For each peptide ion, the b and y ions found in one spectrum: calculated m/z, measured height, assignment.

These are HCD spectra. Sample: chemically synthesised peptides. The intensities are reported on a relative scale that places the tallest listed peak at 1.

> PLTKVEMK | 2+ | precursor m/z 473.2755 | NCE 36
147.113,0.64[y(1)] 211.144,0.45[b(2)] 278.153,0.71[y(2)] 312.192,0.19[b(3)] 407.196,0.32[y(3)] 424.749,0.04[y(7)(2+)] 440.287,0.05[b(4)] 506.264,0.56[y(4)] 539.355,0.05[b(5)] 634.359,0.35[y(5)]
668.398,0.16[b(6)] 735.407,1.00[y(6)] 848.491,0.50[y(7)]

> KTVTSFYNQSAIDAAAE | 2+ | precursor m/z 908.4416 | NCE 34
148.060,1.00[y(1)] 219.098,0.84[y(2)] 329.218,0.21[b(3)] 430.266,0.25[b(4)] 535.269,0.19[b(9)(2+)] 578.785,0.17[b(10)(2+)] 664.366,0.39[b(6)] 827.430,0.39[b(7)] 941.473,0.29[b(8)] 1069.531,0.21[b(9)]
1156.563,0.26[b(10)] 1227.600,0.49[b(11)]

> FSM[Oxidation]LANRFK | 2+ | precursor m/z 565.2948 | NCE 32
147.113,0.34[y(1)] 235.108,0.25[b(2)] 294.181,0.09[y(2)] 318.185,0.03[y(5)(2+)] 374.727,0.05[y(6)(2+)] 382.143,0.23[b(3)] 418.708,0.04[b(7)(2+)] 448.245,0.42[y(7)(2+)] 450.282,0.09[y(3)] 491.761,0.67[y(8)(2+)]
495.227,0.04[b(4)] 564.325,0.36[y(4)] 635.362,1.00[y(5)] 748.446,0.84[y(6)] 836.408,0.07[b(7)] 895.482,0.23[y(7)] 982.514,0.16[y(8)]

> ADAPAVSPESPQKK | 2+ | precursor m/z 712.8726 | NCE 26
147.113,0.02[y(1)] 187.071,0.02[b(2)] 258.108,0.05[b(3)] 275.208,0.01[y(2)] 355.161,0.04[b(4)] 407.227,0.01[y(7)(2+)] 426.198,0.11[b(5)] 450.743,0.01[y(8)(2+)] 500.277,0.03[y(9)(2+)] 500.319,0.05[y(4)]
525.267,0.12[b(6)] 535.796,0.01[y(10)(2+)] 584.322,1.00[y(11)(2+)] 587.351,0.05[y(5)] 612.299,0.07[b(7)] 619.841,0.52[y(12)(2+)] 677.354,0.03[y(13)(2+)] 716.394,0.01[y(6)] 813.446,0.30[y(7)] 838.394,0.01[b(9)]
900.479,0.53[y(8)] 925.426,0.02[b(10)] 999.547,0.14[y(9)] 1070.584,0.08[y(10)] 1150.537,0.01[b(12)] 1167.637,0.10[y(11)] 1238.674,0.01[y(12)] 1278.632,0.01[b(13)]

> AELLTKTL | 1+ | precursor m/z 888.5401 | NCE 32
201.087,0.53[b(2)] 233.150,0.05[y(2)] 314.171,1.00[b(3)] 361.245,0.33[y(3)] 427.255,0.17[b(4)] 462.292,0.18[y(4)] 528.303,0.19[b(5)] 656.398,0.06[b(6)] 757.445,0.25[b(7)]

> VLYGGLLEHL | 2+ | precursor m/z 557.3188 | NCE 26
132.102,0.05[y(1)] 213.160,0.35[b(2)] 269.161,0.07[y(2)] 376.223,0.03[b(3)] 398.203,0.03[y(3)] 433.245,0.02[b(4)] 451.243,0.17[y(8)(2+)] 507.785,0.03[y(9)(2+)] 511.287,0.05[y(4)] 624.372,0.02[y(5)]
681.393,0.09[y(6)] 738.414,0.36[y(7)] 901.478,1.00[y(8)] 1014.562,0.09[y(9)]

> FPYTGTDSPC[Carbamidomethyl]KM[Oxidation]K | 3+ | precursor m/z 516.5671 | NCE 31
147.113,0.53[y(1)] 245.128,0.26[b(2)] 294.148,0.13[y(2)] 340.167,0.34[y(5)(2+)] 383.683,0.54[y(6)(2+)] 408.192,0.06[b(3)] 422.243,0.04[y(3)] 441.196,0.11[y(7)(2+)] 509.239,0.04[b(4)] 520.231,0.39[y(9)(2+)]
570.755,0.95[y(10)(2+)] 582.274,0.12[y(4)] 652.286,1.00[y(11)(2+)] 679.327,0.24[y(5)] 700.813,0.70[y(12)(2+)] 766.359,0.13[y(6)] 782.336,0.16[b(7)] 1039.455,0.13[y(9)] 1140.502,0.07[y(10)]